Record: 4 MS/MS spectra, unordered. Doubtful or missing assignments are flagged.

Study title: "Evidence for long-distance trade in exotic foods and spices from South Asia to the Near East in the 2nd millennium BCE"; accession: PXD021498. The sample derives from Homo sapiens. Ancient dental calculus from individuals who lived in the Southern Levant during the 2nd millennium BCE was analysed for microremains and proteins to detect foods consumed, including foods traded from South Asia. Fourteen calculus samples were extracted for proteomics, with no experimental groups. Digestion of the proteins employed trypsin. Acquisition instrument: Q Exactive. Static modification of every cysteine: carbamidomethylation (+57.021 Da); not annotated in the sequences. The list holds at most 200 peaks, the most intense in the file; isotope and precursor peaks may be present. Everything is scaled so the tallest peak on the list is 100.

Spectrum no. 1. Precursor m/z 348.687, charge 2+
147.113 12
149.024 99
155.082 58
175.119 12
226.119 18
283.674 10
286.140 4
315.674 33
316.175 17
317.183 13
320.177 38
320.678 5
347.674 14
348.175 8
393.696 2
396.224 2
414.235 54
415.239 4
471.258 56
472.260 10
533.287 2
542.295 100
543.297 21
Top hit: GPAGPP(+15.99)GK
Conf.: 75%
Identified fragments:
mz,ion
147.113,y_1
317.183,y_3
414.235,y_4
471.258,y_5
542.295,y_6
320.177,y_7^2
155.082,b_2
226.119,b_3
396.224,y_4-H2O
320.678,y_7^2 isotope
415.239,y_4 isotope
472.260,y_5 isotope
543.297,y_6 isotope

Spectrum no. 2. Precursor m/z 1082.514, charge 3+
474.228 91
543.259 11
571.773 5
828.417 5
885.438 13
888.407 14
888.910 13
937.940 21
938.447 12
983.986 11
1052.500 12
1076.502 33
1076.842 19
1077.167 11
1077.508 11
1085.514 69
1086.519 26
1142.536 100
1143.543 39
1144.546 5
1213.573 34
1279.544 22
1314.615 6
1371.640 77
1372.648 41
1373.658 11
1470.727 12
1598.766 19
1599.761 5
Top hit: GPSGPP(+15.99)GP(+15.99)DGNKGEP(+15.99)GVVGAVGTAGP(+15.99)SGPSGLP(+15.99)GER
Conf.: 10%
Alternative assignments: GPSGP(+15.99)P(+15.99)GPDGNKGEP(+15.99)GVVGAVGTAGP(+15.99)SGPSGLP(+15.99)GER, probability 10%; GP(+15.99)SGPP(+15.99)GPDGNKGEP(+15.99)GVVGAVGTAGP(+15.99)SGPSGLP(+15.99)GER, probability 10%
These differ only in where the modification sits.
Identified fragments, taking the likeliest candidate:
mz,ion
474.228,y_4
828.417,y_8
885.438,y_9
1085.514,y_11
543.259,y_11^2
1142.536,y_12
571.773,y_12^2
1213.573,y_13
1314.615,y_14
1371.640,y_15
1598.766,y_18
983.986,y_22^2
1279.544,b_14
888.407,b_20^2
937.940,b_21^2
1052.500,b_24^2
1076.502,prec-H2O^3
888.910,b_20^2 isotope
938.447,b_21^2 isotope
1076.842,prec-H2O^3 isotope
1077.167,prec-H2O^3 2nd isotope
1077.508,prec-H2O^3 3rd isotope
1086.519,y_11 isotope
1143.543,y_12 isotope
1144.546,y_12 2nd isotope
1372.648,y_15 isotope
1373.658,y_15 2nd isotope
1599.761,y_18 isotope

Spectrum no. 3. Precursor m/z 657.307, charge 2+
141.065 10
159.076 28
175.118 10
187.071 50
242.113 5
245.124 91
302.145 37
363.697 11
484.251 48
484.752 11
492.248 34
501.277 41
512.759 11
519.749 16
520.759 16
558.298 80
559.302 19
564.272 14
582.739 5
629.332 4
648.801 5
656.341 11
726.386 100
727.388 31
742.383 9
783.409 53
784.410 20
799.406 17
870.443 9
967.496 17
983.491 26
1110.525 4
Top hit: GESGP(+15.99)SGPAGPTGAR
Conf.: 85%
Molecular formula: C52H84N18O22 | Calculated monoisotopic mass: 1312.6008 Da
Identified fragments:
mz,ion
175.118,y_1
501.277,y_5
558.298,y_6
629.332,y_7
726.386,y_8
363.697,y_8^2
783.409,y_9
870.443,y_10
983.491,y_11
492.248,y_11^2
520.759,y_12^2
564.272,y_13^2
187.071,b_2
484.251,y_5-NH3
1110.525,y_13-NH3
159.076,a_2
242.113,int. SGP
559.302,y_6 isotope
727.388,y_8 isotope
784.410,y_9 isotope

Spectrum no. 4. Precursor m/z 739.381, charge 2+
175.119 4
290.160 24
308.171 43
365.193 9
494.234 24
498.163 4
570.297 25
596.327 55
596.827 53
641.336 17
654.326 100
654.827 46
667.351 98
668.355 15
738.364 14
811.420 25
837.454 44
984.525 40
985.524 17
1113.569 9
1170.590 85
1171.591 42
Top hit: GLHGEFGLP(+15.99)GPAGPR
Conf.: 25%
Alternative assignments: GLHGEFGLPGP(+15.99)AGPR, probability 25%; GLHGEFGLPGPAGP(+15.99)R, probability 25%
These differ only in where the modification sits.
Identified fragments, taking the likeliest candidate:
mz,ion
175.119,y_1
667.351,y_7
837.454,y_9
984.525,y_10
1113.569,y_11
1170.590,y_12
654.326,y_13^2
308.171,b_3
365.193,b_4
494.234,b_5
290.160,b_3-H2O
654.827,y_13^2 isotope
668.355,y_7 isotope
985.524,y_10 isotope
1171.591,y_12 isotope